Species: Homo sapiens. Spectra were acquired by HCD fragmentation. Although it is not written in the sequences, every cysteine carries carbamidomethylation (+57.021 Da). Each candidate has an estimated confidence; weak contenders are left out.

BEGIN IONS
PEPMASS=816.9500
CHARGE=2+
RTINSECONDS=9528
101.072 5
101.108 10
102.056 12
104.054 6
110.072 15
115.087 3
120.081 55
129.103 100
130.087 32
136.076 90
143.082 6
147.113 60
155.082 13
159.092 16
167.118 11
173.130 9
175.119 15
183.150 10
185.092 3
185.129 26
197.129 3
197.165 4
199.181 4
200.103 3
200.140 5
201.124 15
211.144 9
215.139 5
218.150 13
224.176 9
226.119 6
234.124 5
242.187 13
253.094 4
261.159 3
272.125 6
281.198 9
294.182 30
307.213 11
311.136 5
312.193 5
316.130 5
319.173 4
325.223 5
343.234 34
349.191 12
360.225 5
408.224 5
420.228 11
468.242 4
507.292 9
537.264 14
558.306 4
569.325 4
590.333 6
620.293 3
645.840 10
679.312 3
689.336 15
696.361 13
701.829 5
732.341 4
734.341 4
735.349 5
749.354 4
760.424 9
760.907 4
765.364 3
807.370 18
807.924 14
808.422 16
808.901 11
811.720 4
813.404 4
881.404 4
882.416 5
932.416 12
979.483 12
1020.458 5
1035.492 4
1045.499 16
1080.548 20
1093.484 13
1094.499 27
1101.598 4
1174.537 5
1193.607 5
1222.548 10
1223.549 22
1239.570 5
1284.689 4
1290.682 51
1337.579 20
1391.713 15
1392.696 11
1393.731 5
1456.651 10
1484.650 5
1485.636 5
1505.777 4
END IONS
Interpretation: KLTPITYPQ[Deamidated]GLAMAK, firm
Mods: deamidation on Q9
Molecular formula: C75H125N17O21S
Calculated mass: 1631.8957 Da
From protein: Ras-related C3 botulinum toxin substrate 1 (RAC1, P63000)
Residues: 133-147
Species: Homo sapiens
Precursor neutral mass: 1631.885 Da
Fragment annotation: 147.113 y1 | 218.150 y2 | 349.191 y3 | 420.228 y4 | 590.333 y6 | 979.483 y9 | 1080.548 y10 | 1290.682 y12 | 645.840 y12^2 | 1391.713 y13 | 696.361 y13^2 | 242.187 b2 | 343.234 b3 | 129.103 y1-H2O | 130.087 y1-NH3 | 200.140 y2-H2O | 201.124 y2-NH3 | 224.176 b2-H2O | 325.223 b3-H2O | 101.108 a1 | 294.182 internal-LTP-H2O | 312.193 internal-LTP | 468.242 internal-PQ[Deamidated]GLA | 104.054 M immonium | 136.076 Y immonium